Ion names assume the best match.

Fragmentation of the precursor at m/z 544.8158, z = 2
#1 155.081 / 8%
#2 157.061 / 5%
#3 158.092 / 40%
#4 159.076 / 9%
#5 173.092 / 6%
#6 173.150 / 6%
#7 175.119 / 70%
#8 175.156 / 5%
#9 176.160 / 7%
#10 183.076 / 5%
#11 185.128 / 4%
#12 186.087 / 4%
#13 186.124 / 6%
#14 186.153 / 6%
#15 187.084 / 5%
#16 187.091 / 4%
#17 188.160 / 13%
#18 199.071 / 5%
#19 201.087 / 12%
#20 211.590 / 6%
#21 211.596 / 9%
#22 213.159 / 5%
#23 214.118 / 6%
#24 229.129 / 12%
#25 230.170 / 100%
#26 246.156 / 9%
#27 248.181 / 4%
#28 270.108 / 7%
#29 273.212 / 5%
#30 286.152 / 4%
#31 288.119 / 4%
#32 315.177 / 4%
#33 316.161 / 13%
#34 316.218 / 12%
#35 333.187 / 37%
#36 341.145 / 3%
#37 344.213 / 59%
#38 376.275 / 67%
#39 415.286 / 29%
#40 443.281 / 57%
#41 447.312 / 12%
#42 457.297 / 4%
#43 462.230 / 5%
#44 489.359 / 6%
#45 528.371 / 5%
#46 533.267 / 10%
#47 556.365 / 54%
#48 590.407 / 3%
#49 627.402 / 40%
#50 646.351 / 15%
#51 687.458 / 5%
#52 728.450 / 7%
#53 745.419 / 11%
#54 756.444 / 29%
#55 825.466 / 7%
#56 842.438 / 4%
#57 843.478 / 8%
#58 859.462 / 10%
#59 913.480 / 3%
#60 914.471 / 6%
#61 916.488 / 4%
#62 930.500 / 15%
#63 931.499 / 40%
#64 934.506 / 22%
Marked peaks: 175.119 [y(1)]; 246.156 [y(2)]; 333.187 [y(3)]; 462.230 [y(4)]; 533.267 [y(5)]; 646.351 [y(6)]; 745.419 [y(7)]; 344.213 [b(1)]; 443.281 [b(2)]; 556.365 [b(3)]; 627.402 [b(4)]; 756.444 [b(5)]; 843.478 [b(6)]; 158.092 [y(1)-NH3]; 229.129 [y(2)-NH3]; 315.177 [y(3)-H2O]; 316.161 [y(3)-NH3]; 825.466 [b(6)-H2O]; 316.218 [a(1)]; 415.286 [a(2)]; 528.371 [a(3)]; 728.450 [a(5)]; 159.076 [SA internal]; 173.092 [AE-CO internal]; 183.076 [AE-H2O internal]; 185.128 [LA internal]; 201.087 [AE internal]; 213.159 [VL internal]; 270.108 [AES-H2O internal]; 288.119 [AES internal]; 230.170 [intact tag]
Suggested sequence: (+229.16)-NVLAESAR
Est. probability: 99%
Mods: a TMT 6/10/11-plex tag on the N-terminus
Theoretical neutral mass: 1087.6189 Da
Precursor mass error: -1.7 ppm
Residues the ladder does not order: none

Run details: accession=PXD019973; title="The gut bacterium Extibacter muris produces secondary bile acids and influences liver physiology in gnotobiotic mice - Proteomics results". organism=Mus musculus. The digest was prepared with trypsin. The instrument was Q Exactive HF.